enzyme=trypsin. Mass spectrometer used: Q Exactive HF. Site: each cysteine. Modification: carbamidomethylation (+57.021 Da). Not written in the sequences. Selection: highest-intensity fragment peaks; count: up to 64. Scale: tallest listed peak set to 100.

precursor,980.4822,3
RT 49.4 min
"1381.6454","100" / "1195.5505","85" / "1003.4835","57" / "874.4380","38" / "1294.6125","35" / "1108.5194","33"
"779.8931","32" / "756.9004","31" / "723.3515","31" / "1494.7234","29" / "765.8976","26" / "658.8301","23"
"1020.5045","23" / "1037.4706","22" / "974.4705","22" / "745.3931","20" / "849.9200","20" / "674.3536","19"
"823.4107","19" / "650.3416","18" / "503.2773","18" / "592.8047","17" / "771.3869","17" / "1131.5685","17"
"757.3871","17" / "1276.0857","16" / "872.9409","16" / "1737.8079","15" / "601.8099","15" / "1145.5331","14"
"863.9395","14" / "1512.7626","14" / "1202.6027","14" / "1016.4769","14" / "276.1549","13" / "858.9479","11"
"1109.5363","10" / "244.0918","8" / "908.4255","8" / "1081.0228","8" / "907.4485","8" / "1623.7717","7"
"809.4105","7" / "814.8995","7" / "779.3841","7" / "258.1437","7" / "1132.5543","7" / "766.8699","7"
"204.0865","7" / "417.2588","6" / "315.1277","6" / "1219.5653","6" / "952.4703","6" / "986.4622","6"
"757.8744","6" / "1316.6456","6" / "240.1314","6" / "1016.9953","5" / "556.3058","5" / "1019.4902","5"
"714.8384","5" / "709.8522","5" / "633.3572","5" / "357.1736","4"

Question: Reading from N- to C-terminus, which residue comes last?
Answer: Lysine (K)

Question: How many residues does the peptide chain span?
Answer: It has 25 residues.

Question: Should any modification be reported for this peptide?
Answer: No modifications to list.

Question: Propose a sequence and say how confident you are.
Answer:
1) FIRQEAEEKANEISVSAEEEFNIEK | confident, 99%

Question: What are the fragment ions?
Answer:
- 244.0918: int NE
- 258.1437: y2-H2O+
- 276.1549: y2+
- 315.1277: int ANE
- 357.1736: int NEI
- 417.2588: b3+
- 503.2773: y4+
- 592.8047: b10-H2O++
- 601.8099: b10++
- 650.3416: y5+
- 658.8301: b11++
- 674.3536: b5+
- 714.8384: b12-NH3++
- 723.3515: b12++
- 745.3931: b6+
- 771.3869: b13-NH3++
- 779.3841: y6+
- 779.8931: b13++
- 814.8995: b14-NH3++
- 823.4107: b14++
- 863.9395: b15-H2O++
- 872.9409: b15++
- 874.4380: b7+
- 907.4485: b16-H2O++
- 908.4255: y7+
- 974.4705: precursor-H2O+++
- 986.4622: b8-NH3+
- 1003.4835: b8+
- 1037.4706: y8+
- 1081.0228: b19++
- 1108.5194: y9+
- 1131.5685: b9+
- 1145.5331: b20++
- 1195.5505: y10+
- 1202.6027: b10+
- 1276.0857: b22++
- 1294.6125: y11+
- 1316.6456: b11+
- 1381.6454: y12+
- 1494.7234: y13+
- 1623.7717: y14+
- 1737.8079: y15+

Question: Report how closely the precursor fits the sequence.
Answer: Theory gives m/z 980.4805; the error is then +1.8 ppm.

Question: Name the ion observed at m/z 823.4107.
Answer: Peak at m/z 823.4107, assigned b14++: the first 14 residues (FIRQEAEEKANEIS), charge 2+.

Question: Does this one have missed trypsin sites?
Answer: Cleavage did not occur after R3 and K9; the total is 2.